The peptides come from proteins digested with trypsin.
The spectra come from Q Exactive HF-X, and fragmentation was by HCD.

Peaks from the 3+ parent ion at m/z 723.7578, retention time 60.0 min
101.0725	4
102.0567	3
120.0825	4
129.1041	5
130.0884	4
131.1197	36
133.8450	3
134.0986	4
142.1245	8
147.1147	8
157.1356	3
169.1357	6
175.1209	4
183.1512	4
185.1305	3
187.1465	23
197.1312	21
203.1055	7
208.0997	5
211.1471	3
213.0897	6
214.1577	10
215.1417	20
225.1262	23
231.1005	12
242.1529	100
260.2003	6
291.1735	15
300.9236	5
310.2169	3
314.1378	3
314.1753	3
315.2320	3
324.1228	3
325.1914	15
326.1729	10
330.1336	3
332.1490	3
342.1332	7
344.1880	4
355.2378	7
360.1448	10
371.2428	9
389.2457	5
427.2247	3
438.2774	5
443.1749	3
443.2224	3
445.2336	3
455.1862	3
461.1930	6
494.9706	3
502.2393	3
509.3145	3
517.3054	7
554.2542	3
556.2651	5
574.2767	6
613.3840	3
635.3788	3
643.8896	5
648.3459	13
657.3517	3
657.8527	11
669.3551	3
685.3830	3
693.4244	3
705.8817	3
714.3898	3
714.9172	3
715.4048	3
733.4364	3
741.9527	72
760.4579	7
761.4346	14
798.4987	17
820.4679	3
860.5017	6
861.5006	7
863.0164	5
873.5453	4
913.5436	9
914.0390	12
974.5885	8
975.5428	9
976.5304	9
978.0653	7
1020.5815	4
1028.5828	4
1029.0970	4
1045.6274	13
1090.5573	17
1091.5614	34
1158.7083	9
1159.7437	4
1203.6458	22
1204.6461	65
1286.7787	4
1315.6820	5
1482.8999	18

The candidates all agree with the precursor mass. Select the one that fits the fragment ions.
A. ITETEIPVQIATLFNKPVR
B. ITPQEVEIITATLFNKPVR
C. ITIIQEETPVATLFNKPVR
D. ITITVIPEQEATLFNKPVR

The answer is A. Match counts for b and y ions: 22 for A, 10 for B, 10 for C and 10 for D.

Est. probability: 99%
Ions assigned:
- y(13)(2+), 741.9527
- a(2), 187.1465
- b(2)-H2O, 197.1312
- b(2), 215.1417
- y(13), 1482.8999
- y(14)(2+), 798.4987
- internal PVQ, 325.1914
- y(9), 1045.6274
- y(16)(2+) M+1, 914.0390
- internal ETE, 360.1448
- b(3)-H2O, 326.1729
- y(10), 1158.7083
- y(16)(2+), 913.5436
- y(3), 371.2428
- y(8), 974.5885
- y(17)(2+), 978.0653
- y(6), 760.4579
- internal ETE-H2O, 342.1332
- internal TETE, 461.1930
- b(5), 574.2767
- y(11)(2+), 643.8896
- y(15)(2+), 863.0164
- b(5)-H2O, 556.2651
- internal IPVQ, 438.2774
- y(11), 1286.7787
- y(18)(2+), 1028.5828
- immonium F, 120.0825
- b(3), 344.1880
- immonium Q, 101.0725
- y(7), 873.5453
- y(1), 175.1209
- b(4)-H2O, 427.2247
- internal TET-H2O, 314.1378
- y(13)-NH3(2+), 733.4364
- b(6)-H2O, 669.3551
- immonium E, 102.0567
- b(4), 445.2336
- internal PVQIA, 509.3145
- y(5), 613.3840
- y(11)-NH3(2+), 635.3788
- y(12)(2+), 693.4244
- internal TET, 332.1490
- internal IPV, 310.2169